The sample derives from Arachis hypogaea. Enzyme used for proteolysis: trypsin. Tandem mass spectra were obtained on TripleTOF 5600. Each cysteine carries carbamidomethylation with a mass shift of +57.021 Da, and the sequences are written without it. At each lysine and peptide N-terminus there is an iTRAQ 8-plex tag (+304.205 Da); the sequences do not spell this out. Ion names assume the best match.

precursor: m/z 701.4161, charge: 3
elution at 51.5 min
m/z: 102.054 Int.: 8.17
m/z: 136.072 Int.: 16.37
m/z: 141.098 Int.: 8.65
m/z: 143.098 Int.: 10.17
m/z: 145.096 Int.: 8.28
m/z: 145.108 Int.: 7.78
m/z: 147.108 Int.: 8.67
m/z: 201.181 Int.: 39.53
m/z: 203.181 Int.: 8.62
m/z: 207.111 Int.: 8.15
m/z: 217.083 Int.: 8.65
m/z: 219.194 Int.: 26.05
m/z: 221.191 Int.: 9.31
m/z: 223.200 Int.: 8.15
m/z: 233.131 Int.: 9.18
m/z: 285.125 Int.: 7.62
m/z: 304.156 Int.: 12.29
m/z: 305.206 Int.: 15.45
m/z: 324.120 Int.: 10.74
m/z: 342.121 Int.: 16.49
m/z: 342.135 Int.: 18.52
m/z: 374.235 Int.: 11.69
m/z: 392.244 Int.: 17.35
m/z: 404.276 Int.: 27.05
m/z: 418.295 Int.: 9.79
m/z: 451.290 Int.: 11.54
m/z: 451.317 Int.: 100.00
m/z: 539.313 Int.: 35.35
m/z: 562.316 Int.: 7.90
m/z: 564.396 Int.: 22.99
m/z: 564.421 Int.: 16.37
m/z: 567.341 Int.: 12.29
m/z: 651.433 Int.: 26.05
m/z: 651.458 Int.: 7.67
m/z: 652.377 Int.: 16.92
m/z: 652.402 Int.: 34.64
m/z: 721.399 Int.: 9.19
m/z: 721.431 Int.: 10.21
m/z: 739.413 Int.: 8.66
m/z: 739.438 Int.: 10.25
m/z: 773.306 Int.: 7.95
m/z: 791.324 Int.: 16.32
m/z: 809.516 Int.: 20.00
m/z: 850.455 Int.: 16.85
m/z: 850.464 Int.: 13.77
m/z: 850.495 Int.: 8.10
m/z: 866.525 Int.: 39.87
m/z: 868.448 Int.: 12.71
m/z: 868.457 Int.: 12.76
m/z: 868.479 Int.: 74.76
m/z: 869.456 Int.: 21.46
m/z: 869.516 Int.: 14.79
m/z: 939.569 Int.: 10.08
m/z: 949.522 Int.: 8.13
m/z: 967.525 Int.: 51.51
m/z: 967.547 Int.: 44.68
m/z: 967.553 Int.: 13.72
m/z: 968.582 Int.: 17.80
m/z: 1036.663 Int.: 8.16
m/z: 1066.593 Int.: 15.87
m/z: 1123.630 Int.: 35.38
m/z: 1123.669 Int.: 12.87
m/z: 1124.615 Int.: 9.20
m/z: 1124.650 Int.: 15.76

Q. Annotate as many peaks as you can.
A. y1 +K at 451.317, y2 +I at 564.396, y3 +S at 651.433, y5 +SA at 809.516, y6 +G at 866.525, b1 +S at 392.244, b2 +F at 539.313, b3 +I at 652.402, b4 +S at 739.438, b5 +E at 868.479, b6 +V at 967.547, b7 +V at 1066.593, b8 +G at 1123.630, b4-H2O at 721.431, b5-H2O at 850.464, b6-H2O at 949.522, internal SE at 217.083, immonium E at 102.054

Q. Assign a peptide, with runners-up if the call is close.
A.
1. SFISEVVGIGSASIK - 99%

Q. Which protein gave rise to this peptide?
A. VHS domain-containing protein (DS421_19g639300, A0A6B9V3C6), residues 165 to 179; the same sequence is also encoded elsewhere (other genes: 2).

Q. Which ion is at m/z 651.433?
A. The signal at m/z 651.433 corresponds to y3, namely the last 3 residues (SIK), charge 1+.